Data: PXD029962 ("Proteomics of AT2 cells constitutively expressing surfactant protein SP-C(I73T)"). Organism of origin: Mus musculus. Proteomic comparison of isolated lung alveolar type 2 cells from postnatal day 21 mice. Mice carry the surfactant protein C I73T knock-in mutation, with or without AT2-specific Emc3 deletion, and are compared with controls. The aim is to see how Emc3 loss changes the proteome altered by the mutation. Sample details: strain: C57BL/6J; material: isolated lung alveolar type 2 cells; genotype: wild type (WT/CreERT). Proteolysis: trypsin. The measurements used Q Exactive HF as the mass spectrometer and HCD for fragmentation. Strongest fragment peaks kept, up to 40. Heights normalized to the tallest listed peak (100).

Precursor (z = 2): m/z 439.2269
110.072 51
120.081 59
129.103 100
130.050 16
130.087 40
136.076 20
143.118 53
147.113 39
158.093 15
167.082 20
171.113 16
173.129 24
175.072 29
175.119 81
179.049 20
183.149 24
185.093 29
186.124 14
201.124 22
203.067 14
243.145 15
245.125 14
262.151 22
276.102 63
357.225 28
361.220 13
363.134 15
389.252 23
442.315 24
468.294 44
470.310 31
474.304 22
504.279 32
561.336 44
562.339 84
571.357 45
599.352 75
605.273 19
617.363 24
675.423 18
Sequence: EMLDTIR
Estimated probability: 98%
Competing matches: n/a
Mods: none
Calculated monoisotopic mass: 876.4375 Da
Precursor mass error: +2.0 ppm
Bond coverage: 4 of 6
Taxon: Mus musculus
Order not shown by the fragments: E1-M2, T5-I6
Assignments: 158.093: y1-NH3; 175.119: y1; 389.252: y3; 504.279: y4; 599.352: y5-H2O; 617.363: y5